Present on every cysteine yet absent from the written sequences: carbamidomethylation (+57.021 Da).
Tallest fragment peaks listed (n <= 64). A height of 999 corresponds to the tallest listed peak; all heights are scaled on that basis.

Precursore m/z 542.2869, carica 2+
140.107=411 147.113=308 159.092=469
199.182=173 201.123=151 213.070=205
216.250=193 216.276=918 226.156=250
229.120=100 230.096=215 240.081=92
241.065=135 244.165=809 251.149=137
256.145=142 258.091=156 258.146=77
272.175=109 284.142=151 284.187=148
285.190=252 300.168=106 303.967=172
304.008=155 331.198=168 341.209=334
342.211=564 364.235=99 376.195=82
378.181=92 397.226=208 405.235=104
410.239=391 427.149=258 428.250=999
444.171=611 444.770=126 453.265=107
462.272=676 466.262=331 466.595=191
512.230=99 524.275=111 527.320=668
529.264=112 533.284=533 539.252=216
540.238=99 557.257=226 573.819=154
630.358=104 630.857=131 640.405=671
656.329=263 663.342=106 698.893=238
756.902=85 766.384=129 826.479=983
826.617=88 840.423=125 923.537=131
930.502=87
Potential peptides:
  CPWLVPSPK - very high
Modified residues: only the fixed ones; Chemical formula: C51H78N12O12S; Calculated mass: 1082.5583 Da; Intensity explained: 56%; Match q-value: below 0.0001; From protein: Inactive hydroxysteroid dehydrogenase-like protein 1 (HSDL1, A5PJF6); Protein's organism: Bos taurus
Peak identities: 147.113 [y(1)], 159.092 [imm W], 226.156 [y(2)-H2O], 230.096 [a(2)], 240.081 [b(2)-H2O], 244.165 [y(2)], 256.145 [int(PW-CO)], 258.091 [b(2)], 284.142 [int(PW)], 331.198 [y(3)], 397.226 [int(PWL)], 405.235 [y(7)-NH3++], 410.239 [y(4)-H2O], 428.250 [y(4)], 444.171 [b(3)], 453.265 [y(8)-H2O++], 462.272 [y(8)++], 527.320 [y(5)], 529.264 [a(4)], 533.284 [prec-H2O++], 557.257 [b(4)], 640.405 [y(6)], 656.329 [b(5)], 826.479 [y(7)], 923.537 [y(8)]

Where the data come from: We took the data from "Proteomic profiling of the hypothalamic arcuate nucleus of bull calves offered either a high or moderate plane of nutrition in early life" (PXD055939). Source species: Bos taurus. Sample details: material: hypothalamic arcuate nucleus. The protein sample was treated with trypsin for digestion. Fragment spectra were generated by HCD and measured on Q Exactive HF.